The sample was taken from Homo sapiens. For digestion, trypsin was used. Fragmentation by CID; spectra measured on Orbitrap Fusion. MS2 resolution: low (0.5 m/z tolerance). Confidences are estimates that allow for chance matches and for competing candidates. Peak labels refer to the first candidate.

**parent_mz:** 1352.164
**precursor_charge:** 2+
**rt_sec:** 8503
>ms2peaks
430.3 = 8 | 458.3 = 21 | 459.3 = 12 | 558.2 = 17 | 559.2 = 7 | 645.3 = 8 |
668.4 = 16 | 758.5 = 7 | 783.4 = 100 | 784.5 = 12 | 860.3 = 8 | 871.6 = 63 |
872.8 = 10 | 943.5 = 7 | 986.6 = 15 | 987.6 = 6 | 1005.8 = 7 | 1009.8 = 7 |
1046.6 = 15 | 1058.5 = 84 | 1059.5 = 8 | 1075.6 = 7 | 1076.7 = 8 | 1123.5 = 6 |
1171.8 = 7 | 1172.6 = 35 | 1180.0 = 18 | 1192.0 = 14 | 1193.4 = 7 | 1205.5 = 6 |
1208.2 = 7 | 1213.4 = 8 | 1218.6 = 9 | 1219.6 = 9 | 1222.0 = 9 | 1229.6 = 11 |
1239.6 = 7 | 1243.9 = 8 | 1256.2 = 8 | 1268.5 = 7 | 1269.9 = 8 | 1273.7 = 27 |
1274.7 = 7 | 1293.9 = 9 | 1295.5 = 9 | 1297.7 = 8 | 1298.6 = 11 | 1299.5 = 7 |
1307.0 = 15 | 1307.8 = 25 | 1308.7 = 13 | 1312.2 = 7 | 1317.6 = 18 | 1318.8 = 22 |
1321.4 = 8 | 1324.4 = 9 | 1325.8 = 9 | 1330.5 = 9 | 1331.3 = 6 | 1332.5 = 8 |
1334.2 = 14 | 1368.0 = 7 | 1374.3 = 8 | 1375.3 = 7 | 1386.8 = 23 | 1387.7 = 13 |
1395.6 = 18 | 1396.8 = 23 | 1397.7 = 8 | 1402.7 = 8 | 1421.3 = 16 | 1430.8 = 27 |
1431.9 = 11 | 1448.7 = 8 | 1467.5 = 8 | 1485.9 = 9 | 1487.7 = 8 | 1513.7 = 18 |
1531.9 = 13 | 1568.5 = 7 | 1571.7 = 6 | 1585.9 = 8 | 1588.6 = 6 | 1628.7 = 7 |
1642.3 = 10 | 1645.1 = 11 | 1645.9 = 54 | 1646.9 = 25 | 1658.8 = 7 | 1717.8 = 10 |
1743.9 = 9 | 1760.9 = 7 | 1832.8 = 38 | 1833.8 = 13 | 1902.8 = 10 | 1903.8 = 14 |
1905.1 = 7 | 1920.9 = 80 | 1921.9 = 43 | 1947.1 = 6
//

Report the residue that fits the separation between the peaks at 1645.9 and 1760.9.
A gap of 115.0 fits aspartate (D), residue mass 115.0.

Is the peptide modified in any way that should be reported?
Yes, report a TMT 6/10/11-plex tag on the N-terminus, carbamidomethylation on C6 and carbamidomethylation on C8.

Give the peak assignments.
459.3: y4+
645.3: y6+
758.5: y7+
871.6: y8+
986.6: y9+
1172.6: y11+
1273.7: y12+
1386.8: y13+
1485.9: y14+
1645.9: y15+
1760.9: y16+
1920.9: y17+
1123.5: y20++
1180.0: y21++
458.3: b2+
668.4: b4+
783.4: b5+
943.5: b6+
1058.5: b7+
1218.6: b8+
1317.6: b9+
1430.8: b10+
1531.9: b11+
1588.6: b12+
1717.8: b13+
1832.8: b14+
1628.7: y15-NH3+
1513.7: b11-H2O+
1571.7: b12-NH3+
430.3: a2+
1402.7: a10+
784.5: b5+ isotope
987.6: y9+ isotope
1059.5: b7+ isotope
1219.6: b8+ isotope
1274.7: y12+ isotope
1387.7: y13+ isotope
1431.9: b10+ isotope
1646.9: y15+ isotope
1833.8: b14+ isotope
1921.9: y17+ isotope

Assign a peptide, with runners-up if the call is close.
[+229.1629]-DIPLDC[+57.0215]DC[+57.0215]VLTGEDILGEVANR - 99%